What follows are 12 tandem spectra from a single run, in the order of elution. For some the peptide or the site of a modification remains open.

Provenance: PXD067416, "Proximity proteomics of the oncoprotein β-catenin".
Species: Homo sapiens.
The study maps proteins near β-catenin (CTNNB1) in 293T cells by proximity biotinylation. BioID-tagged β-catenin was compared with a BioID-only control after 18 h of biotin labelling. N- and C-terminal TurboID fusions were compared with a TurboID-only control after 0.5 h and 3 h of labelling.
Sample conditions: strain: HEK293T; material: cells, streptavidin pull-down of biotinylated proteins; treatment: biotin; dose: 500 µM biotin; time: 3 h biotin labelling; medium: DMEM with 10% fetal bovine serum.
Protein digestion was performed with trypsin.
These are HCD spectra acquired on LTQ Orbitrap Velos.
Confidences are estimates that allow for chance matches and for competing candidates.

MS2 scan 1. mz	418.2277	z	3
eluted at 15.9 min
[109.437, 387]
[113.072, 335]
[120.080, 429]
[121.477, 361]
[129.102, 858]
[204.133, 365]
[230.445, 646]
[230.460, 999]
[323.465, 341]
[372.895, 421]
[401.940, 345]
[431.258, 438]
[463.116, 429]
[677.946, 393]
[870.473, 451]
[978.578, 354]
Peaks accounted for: 204.13 (y2 +GK), 431.26 (y4 +LN), 129.10 (b2++ +KK), 120.08 (immonium F)
Potential peptides:
- KKFMGTELNGK: fairly confident
Chemical formula: C55H93N15O16S
Cleavages seen: 3 of 10
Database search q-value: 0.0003
From protein: D-3-phosphoglycerate dehydrogenase (PHGDH, O43175)
Stretches of unproven order: F3-E7, L8-N9, G10-K11

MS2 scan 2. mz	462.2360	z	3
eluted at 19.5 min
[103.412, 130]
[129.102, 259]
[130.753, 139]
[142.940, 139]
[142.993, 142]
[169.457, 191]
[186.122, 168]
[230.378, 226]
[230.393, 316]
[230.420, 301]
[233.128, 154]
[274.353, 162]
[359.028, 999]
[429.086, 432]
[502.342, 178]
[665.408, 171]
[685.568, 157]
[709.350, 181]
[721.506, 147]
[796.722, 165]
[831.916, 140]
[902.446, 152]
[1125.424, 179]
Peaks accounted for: 709.35 (y6), 186.12 (b3++ +IRT), 902.45 (b8), 129.10 (y1-H2O)
Potential peptides:
- IRTSSMPEQAHK: fairly confident
Chemical formula: C57H97N19O19S
Cleavages seen: 3 of 11
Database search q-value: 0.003
From protein: Lon protease homolog 2, peroxisomal (LONP2, Q86WA8)
Stretches of unproven order: I1-T3, S4-M6, P7-E8, Q9-K12

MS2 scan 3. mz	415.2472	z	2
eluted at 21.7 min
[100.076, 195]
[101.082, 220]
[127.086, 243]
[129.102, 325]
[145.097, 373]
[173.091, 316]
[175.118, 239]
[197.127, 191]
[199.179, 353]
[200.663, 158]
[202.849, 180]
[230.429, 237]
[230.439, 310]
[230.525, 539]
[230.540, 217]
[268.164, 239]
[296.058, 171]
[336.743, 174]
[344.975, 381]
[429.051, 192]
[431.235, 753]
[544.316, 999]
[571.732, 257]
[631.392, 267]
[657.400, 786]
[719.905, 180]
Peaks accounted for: 175.12 (y1 +R), 431.24 (y3 +QQ), 544.32 (y4 +L), 657.40 (y5 +L), 173.09 (b2 +AT), 268.16 (b3-H2O), 145.10 (a2)
Potential peptides:
- ATLLQQR: fairly confident
Chemical formula: C35H64N12O11
Cleavages seen: 4 of 6
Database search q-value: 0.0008
From protein: Proliferation marker protein Ki-67 (MKI67, P46013)
Stretches of unproven order: A1-T2

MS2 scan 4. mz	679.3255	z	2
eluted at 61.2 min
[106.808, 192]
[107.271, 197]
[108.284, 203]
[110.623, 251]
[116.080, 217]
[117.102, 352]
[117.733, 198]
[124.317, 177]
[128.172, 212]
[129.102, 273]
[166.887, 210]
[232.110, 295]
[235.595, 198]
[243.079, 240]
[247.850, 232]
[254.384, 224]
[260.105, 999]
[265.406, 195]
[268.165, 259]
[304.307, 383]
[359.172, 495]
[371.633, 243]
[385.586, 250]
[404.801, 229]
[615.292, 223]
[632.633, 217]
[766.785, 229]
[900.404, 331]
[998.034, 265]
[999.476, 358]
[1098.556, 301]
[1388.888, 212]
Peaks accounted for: 900.40 (y7), 999.48 (y8 +V), 260.11 (b2 +VC(cam)), 359.17 (b3 +V), 129.10 (y1-H2O), 232.11 (a2)
Potential peptides:
- VC(cam)VVC(cam)YETISK: fairly confident
Chemical formula: C58H96N14O19S2
Cleavages seen: 3 of 10
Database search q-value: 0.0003
From protein: Zinc finger FYVE domain-containing protein 16 (ZFYVE16, Q7Z3T8)
Stretches of unproven order: V1-C2, C5-K11

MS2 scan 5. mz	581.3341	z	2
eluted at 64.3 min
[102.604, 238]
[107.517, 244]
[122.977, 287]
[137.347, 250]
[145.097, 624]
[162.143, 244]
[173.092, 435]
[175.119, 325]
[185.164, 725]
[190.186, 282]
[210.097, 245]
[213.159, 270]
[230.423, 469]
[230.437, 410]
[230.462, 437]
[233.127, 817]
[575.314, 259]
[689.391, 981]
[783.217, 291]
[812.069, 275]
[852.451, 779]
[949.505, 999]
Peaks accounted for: 175.12 (y1 +R), 689.39 (y6), 852.45 (y7 +Y), 949.51 (y8 +P), 213.16 (b2 +VL), 185.16 (a2)
Potential peptides:
- VLPYSNITVR: fairly confident
Chemical formula: C53H88N14O15
Cleavages seen: 4 of 9
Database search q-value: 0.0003
From protein: Msx2-interacting protein (SPEN, Q96T58)
Stretches of unproven order: V1-L2, S5-V9

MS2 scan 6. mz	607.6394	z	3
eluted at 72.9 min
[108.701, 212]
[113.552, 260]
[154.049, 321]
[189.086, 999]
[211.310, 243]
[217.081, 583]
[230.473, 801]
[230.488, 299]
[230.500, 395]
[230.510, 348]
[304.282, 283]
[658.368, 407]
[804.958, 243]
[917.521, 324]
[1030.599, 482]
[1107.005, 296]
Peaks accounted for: 917.52 (y7), 1030.60 (y8 +I), 217.08 (b2 +SE), 189.09 (a2)
Potential peptides:
- SEETNTEIVEC(cam)ILKR: tentative

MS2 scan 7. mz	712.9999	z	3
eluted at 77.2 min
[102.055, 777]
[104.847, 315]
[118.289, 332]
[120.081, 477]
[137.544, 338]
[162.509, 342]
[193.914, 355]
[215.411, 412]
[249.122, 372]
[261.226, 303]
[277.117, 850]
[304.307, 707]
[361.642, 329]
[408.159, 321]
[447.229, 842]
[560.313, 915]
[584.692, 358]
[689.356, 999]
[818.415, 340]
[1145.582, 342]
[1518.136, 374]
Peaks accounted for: 447.23 (y4), 560.31 (y5 +L), 689.36 (y6 +E), 277.12 (b2 +FE), 408.16 (b3 +M), 249.12 (a2), 102.06 (immonium E), 120.08 (immonium F)
Potential peptides:
- FEMLNAELEENQELANSR: fairly confident
Chemical formula: C89H141N25O34S
Cleavages seen: 5 of 17
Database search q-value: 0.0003
From protein: E3 ubiquitin-protein ligase BRE1B (RNF40, O75150)
Stretches of unproven order: F1-E2, L4-Q12, A15-R18

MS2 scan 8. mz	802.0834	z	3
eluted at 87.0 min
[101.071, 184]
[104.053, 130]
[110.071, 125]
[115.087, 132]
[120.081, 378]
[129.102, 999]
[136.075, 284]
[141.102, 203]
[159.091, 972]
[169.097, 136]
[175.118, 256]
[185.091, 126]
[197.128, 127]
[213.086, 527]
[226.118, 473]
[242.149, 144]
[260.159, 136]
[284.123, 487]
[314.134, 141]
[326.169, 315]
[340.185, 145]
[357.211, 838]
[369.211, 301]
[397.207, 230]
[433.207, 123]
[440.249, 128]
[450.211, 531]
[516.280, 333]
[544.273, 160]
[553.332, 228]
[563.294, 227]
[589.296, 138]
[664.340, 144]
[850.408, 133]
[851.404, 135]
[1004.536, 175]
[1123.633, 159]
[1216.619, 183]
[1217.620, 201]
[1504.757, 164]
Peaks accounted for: 260.16 (y2 +QL), 357.21 (y3 +P), 1004.54 (y17++), 169.10 (b2 +AP), 284.12 (b3 +D), 397.21 (b4 +L), 544.27 (b5 +F), 242.15 (y2-H2O), 340.19 (y3-NH3), 141.10 (a2), 369.21 (a4), 516.28 (a5), 314.13 (internal-PTD), 326.17 (internal-PDL), 440.25 (internal-PVDK), 553.33 (internal-PVDKL), 589.30 (internal-PTDFK), 101.07 (immonium Q), 120.08 (immonium F)
Potential peptides:
- APDLFPTDFKFDTPVDKLPQL: fairly confident
Chemical formula: C114H170N24O33
Cleavages seen: 6 of 20
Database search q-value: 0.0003
From protein: Transcription initiation factor IIB (GTF2B, Q00403)
Stretches of unproven order: A1-P2, P6-L18, Q20-L21

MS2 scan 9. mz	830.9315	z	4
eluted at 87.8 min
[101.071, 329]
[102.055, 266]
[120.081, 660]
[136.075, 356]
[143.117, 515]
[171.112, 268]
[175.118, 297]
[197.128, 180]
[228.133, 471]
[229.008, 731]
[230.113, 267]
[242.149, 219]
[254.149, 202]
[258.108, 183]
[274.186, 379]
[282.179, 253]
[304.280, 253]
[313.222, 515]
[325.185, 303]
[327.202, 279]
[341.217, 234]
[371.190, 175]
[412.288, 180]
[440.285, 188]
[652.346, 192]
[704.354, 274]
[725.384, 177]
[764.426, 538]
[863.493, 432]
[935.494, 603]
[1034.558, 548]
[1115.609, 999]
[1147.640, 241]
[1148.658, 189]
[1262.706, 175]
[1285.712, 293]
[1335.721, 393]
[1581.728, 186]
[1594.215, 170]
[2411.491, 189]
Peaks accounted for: 175.12 (y1 +R), 935.49 (y8), 1034.56 (y9 +V), 1147.64 (y10 +L), 1335.72 (y12 +ST), 171.11 (b2 +GL), 228.13 (b3 +G), 341.22 (b4 +L), 440.29 (b5 +V), 143.12 (a2), 313.22 (a4), 412.29 (a5), 371.19 (internal-QEL), 101.07 (immonium Q), 102.06 (immonium E), 136.08 (immonium Y)
Potential peptides:
- GLGLVYELGNEQDQQELVSTLVETLMTGKR: fairly confident
Chemical formula: C143H238N38O50S
Cleavages seen: 9 of 29
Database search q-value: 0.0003
From protein: Proteasome adapter and scaffold protein ECM29 (ECPAS, Q5VYK3)
Stretches of unproven order: G1-L2, Y6-V18, S19-T20, E23-K29

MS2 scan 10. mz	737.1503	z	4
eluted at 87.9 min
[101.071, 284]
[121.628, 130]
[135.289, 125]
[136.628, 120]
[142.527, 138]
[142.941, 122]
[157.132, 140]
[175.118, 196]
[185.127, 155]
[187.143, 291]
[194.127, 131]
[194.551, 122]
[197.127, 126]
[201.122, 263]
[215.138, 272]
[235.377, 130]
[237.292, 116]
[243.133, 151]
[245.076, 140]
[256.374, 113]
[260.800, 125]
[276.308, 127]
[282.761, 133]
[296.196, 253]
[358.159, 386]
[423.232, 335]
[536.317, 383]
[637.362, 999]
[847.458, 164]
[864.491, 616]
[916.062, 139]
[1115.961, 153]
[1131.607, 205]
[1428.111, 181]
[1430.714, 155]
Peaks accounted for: 175.12 (y1 +R), 423.23 (y3 +FT), 536.32 (y4 +L), 637.36 (y5 +T), 864.49 (y7 +QV), 215.14 (b2 +LT), 847.46 (y7-NH3), 197.13 (b2-H2O), 296.20 (b3-H2O), 187.14 (a2), 157.13 (internal-AI-CO), 185.13 (internal-AI), 201.12 (internal-TV), 243.13 (internal-LE), 245.08 (internal-ED), 358.16 (internal-LED), 101.07 (immonium Q)
Potential peptides:
- LTVAENEAETKLQAILEDIQVTLFTR: tentative

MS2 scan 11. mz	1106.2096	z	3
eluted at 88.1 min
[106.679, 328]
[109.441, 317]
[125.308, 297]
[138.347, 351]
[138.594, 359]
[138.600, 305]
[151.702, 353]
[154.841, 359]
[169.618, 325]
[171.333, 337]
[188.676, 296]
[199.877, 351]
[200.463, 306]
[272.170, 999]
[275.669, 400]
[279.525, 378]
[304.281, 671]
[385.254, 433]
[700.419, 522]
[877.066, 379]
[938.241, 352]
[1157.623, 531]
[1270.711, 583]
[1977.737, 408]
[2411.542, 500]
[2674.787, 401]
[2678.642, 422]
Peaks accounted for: 272.17 (y2 +PR), 385.25 (y3 +L), 700.42 (y6 +LMA), 1157.62 (y10), 1270.71 (y11 +L)
Potential peptides:
- LC(cam)EVTEAIGDC(cam)ENLSELILTENLLMALPR: tentative

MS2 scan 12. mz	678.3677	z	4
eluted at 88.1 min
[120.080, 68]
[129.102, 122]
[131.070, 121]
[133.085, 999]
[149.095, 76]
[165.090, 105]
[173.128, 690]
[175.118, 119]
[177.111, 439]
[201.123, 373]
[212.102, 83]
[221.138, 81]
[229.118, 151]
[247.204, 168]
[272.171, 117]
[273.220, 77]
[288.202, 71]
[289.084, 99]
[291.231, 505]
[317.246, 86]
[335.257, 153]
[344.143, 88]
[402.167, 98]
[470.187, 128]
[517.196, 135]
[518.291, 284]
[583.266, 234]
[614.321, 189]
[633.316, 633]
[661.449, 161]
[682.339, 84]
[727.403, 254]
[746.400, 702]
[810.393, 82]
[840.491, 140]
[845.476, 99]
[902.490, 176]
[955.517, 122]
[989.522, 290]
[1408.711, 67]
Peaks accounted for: 175.12 (y1 +R), 288.20 (y2 +L), 518.29 (y4 +TE), 633.32 (y5 +D), 746.40 (y6 +L), 845.48 (y7 +V), 902.49 (y8 +G), 989.52 (y9 +S), 201.12 (b2 +SL), 173.13 (a2), 212.10 (internal-PN), 229.12 (internal-EV), 470.19 (internal-PNEE), 583.27 (internal-PNEEI), 682.34 (internal-PNEEIV)
Potential peptides:
- SLPNEEIVQKIEEVLSGVLDTELR: fairly confident
Chemical formula: C118H200N30O42
Cleavages seen: 9 of 23
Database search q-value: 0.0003
From protein: Protein SON (SON, P18583)
Stretches of unproven order: S1-L2, P3-L15, T21-E22